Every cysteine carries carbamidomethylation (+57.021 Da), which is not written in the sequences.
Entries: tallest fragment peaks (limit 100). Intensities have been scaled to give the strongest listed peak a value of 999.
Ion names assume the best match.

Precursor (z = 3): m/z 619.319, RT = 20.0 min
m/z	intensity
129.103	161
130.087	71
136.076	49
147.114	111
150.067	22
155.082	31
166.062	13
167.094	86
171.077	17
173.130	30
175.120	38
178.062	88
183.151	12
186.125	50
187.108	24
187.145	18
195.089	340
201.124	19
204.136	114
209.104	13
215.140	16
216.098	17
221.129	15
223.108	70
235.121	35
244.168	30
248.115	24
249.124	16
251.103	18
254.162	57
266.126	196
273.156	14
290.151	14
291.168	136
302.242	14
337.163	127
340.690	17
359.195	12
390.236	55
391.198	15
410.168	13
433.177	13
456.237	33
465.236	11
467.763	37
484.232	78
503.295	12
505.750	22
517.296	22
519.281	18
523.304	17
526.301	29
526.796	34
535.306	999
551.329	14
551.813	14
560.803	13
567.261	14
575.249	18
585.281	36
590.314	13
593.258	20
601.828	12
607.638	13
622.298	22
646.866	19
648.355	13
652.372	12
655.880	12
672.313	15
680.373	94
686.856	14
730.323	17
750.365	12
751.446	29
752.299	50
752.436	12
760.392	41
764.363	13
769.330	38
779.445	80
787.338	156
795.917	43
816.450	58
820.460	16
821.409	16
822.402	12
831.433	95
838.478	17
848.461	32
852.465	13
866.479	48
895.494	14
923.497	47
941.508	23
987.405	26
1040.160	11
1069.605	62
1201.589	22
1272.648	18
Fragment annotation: 147.114 is y1 | 204.136 is y2 | 291.168 is y3 | 390.236 is y4 | 519.281 is y5 | 816.450 is y8 | 1069.605 is y10 | 535.306 is y10^2+ | 686.856 is y13^2+ | 760.392 is y14^2+ | 795.917 is y15^2+ | 831.433 is y16^2+ | 195.089 is b2 | 266.126 is b3 | 337.163 is b4 | 484.232 is b5 | 585.281 is b6 | 672.313 is b7 | 787.338 is b8 | 129.103 is y1-18 | 130.087 is y1-17 | 186.125 is y2-18 | 187.108 is y2-17 | 273.156 is y3-18 | 526.301 is y10-18^2+ | 526.796 is y10-17^2+ | 248.115 is b3-18 | 769.330 is b8-18 | 167.094 is a2 | 456.237 is a5 | 173.130 is int TV-28 | 201.124 is int TV | 209.104 is int HA | 221.129 is int FT-28 | 249.124 is int FT | 254.162 is int PR | 290.151 is int AAF | 391.198 is int AAFT | 551.329 is int PRPTV | 680.373 is int PRPTVE
Rank 1: GHAAFTSDPRPTVEVSGK - 0.99
Molecular formula: C80H126N24O27 | Theoretical neutral mass: 1854.9224 Da | Bond coverage: 13 of 17

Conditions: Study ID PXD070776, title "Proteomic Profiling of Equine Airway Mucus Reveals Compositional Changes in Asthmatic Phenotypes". The biological material was derived from Equus caballus. Recorded for this sample: material: airway mucus from bronchoalveolar lavage fluid; extract: Alcian Blue precipitated mucus pellet, FASP tryptic digest. The proteins were cleaved with trypsin. Acquisition: HCD on Q Exactive HF.